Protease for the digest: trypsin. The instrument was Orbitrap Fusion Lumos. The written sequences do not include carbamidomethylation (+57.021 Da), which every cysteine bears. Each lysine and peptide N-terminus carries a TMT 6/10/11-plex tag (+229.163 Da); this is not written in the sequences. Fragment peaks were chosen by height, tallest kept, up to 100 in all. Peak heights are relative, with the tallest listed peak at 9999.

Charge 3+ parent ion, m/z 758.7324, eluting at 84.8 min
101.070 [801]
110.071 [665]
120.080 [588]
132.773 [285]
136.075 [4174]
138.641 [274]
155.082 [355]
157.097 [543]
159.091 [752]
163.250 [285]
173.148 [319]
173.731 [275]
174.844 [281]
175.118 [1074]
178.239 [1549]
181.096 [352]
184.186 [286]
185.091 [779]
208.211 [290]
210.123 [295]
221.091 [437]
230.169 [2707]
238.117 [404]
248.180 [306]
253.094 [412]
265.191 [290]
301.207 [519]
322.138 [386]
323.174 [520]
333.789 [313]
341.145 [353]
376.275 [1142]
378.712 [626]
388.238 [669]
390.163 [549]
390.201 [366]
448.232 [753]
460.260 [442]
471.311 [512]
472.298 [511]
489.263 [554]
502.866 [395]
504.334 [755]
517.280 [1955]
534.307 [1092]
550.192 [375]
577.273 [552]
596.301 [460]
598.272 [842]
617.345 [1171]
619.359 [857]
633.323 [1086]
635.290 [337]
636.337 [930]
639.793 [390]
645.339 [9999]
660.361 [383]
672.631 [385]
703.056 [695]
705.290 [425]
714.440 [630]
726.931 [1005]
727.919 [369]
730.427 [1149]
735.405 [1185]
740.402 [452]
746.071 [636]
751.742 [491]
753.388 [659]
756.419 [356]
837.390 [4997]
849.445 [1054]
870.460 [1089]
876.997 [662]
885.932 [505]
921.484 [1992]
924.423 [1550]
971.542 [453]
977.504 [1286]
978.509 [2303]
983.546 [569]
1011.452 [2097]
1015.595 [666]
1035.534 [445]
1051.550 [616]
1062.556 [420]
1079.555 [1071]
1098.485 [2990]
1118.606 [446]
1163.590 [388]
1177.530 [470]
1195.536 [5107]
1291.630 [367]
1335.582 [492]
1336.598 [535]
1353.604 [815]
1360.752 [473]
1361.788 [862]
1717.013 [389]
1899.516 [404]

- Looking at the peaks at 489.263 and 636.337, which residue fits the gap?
  The separation is 147.074, consistent with phenylalanine (F) at residue mass 147.068.

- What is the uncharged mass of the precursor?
  By the relation M = (m/z − 1.00728) × 3, M is 2273.175 Da.

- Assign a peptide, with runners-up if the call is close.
  * CVFVNQWQINHDQK (prob. 99%)

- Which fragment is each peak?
  230.169 is intact tag, 977.504 is b6, 735.405 is b4, 376.275 is y1, 870.460 is y5, 849.445 is b5, 636.337 is b3, 619.359 is y3, 101.070 is imm. Q, 504.334 is y2, 159.091 is imm. W, 110.071 is imm. H, 378.712 is y4++, 120.080 is imm. F, 983.546 is y6, 489.263 is b2, 885.932 is b12++, 1163.590 is b7, 1291.630 is b8, 390.201 is b1, 756.419 is y4
Probable co-eluting peptide: ASEQIYGTPSSSPYECLR (3+), giving 175.118 is y1, 388.238 is b2, 448.232 is y3, 517.280 is b3, 577.273 is y4, 645.339 is b4, 837.390 is y6, 921.484 is b6, 924.423 is y7, 978.509 is b7, 1011.452 is y8, 1079.555 is b8, 1098.485 is y9, 1195.536 is y10, 1353.604 is y12